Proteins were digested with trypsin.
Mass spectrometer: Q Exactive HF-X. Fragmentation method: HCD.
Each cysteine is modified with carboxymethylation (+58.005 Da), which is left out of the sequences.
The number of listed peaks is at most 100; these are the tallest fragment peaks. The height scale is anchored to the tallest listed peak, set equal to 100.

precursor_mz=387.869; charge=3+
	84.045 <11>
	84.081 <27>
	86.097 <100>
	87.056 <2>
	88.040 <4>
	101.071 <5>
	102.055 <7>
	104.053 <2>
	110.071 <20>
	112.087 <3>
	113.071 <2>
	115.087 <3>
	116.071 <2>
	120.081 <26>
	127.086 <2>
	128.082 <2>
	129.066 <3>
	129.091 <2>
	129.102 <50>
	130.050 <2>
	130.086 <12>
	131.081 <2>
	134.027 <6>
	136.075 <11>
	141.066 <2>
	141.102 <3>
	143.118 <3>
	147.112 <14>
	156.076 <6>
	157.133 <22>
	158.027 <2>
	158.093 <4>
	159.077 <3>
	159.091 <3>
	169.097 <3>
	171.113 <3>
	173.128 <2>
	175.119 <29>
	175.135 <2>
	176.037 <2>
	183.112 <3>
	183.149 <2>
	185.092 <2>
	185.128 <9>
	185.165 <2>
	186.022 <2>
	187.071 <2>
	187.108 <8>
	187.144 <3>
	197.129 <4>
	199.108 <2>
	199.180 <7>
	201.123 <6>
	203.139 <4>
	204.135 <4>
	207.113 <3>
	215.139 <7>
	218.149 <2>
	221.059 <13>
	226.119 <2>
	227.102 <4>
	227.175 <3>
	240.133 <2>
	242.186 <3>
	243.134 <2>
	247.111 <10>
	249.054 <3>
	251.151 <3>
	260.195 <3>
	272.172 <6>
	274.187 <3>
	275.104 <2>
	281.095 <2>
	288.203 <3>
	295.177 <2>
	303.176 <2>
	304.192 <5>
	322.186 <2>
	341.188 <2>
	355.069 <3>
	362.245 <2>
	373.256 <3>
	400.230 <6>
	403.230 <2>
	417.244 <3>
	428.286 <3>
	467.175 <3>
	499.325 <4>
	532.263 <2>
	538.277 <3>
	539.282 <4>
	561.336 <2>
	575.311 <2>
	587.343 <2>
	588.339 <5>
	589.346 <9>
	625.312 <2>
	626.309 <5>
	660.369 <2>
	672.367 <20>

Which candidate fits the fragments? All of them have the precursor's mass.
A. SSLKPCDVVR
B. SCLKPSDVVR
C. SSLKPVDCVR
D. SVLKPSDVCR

B, i.e. SCLKPSDVVR. The b and y ion matches total 3 for A, 6 for B, 2 for C and 3 for D.

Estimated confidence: high
Fragment matches: 175.119 -> y1, 274.187 -> y2, 373.256 -> y3, 575.311 -> y5, 672.367 -> y6, 249.054 -> b2, 158.093 -> y1-NH3, 221.059 -> a2, 84.081 -> Imm-K-NH3, 86.097 -> Imm-L/I, 88.040 -> Imm-D, 112.087 -> Imm-R-NH3